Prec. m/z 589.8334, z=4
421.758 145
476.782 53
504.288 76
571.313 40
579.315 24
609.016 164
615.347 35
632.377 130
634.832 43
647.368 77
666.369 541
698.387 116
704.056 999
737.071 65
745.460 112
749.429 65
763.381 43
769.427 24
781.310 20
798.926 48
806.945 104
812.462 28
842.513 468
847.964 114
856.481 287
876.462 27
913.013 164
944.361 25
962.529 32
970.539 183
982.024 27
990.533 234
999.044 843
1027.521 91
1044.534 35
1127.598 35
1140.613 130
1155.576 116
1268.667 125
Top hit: FVIGDIVDRLSGNQPLKESLR
Chance of being right: 0.99
Close rivals: nothing close
Modified residues: none; Formula: C104H174N30O32; Monoisotopic mass: 2355.2910 Da; Error: +5.7 ppm; Share of listed intensity explained: 82%; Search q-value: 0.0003; Observed mass: 2355.304 Da; Order not fixed by the main ion series: R9-S11, G12-Q14, K17-R21
Peak labels: 421.758 is y_7++, 476.782 is y_8-H2O++, 571.313 is y_10++, 609.016 is y_16+++, 615.347 is y_5-NH3, 632.377 is y_5, 647.368 is y_17+++, 666.369 is y_18+++, 704.056 is y_19+++, 737.071 is y_20+++, 745.460 is y_6, 749.429 is y_13++, 806.945 is y_14++, 842.513 is y_7, 847.964 is y_15-NH3++, 856.481 is y_15++, 913.013 is y_16++, 970.539 is y_17++, 990.533 is y_18-NH3++, 999.044 is y_18++

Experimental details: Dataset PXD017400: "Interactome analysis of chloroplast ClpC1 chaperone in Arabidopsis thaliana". Species: Arabidopsis thaliana. Sample details: material: rosette leaf, StrepTactin affinity eluate. The protein sample was treated with trypsin for digestion. Mass spectrometer used: Q Exactive.